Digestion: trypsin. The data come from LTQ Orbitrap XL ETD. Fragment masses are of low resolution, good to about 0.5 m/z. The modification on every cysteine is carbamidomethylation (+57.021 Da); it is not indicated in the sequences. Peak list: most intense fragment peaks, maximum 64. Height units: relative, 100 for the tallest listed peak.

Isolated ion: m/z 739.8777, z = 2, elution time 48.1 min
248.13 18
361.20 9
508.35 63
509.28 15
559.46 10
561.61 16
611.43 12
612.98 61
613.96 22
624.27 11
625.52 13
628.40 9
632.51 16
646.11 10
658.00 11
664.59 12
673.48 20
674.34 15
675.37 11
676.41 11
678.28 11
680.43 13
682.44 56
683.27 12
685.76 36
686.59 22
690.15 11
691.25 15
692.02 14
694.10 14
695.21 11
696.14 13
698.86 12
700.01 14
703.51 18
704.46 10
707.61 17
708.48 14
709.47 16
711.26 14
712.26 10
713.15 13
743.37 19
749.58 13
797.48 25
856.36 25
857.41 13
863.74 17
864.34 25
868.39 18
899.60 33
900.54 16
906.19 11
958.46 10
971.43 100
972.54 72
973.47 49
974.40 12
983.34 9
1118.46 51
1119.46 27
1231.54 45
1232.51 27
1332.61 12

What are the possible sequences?
DIERNDIDFITK
Confidence: almost certain, 99%

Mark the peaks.
y2 = 248.13, y3 = 361.20, y4 = 508.35, y4 M+1 = 509.28, b5 = 628.40, y11++ = 682.44, b6 = 743.37, b7 = 856.36, b7 M+1 = 857.41, b8 = 971.43, b8 M+1 = 972.54, b9 = 1118.46, b9 M+1 = 1119.46, b10 = 1231.54, b10 M+1 = 1232.51, b11 = 1332.61

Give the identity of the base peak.
Ion b8 is the peak at m/z 971.43: the first 8 residues (DIERNDID), charge 1+.

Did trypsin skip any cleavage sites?
1 in total, after R4.

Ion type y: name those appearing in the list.
y2, y3, y4 and y11.

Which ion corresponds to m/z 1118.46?
Peak m/z 1118.46 -> b9: the first 9 residues (DIERNDIDF), charge 1+.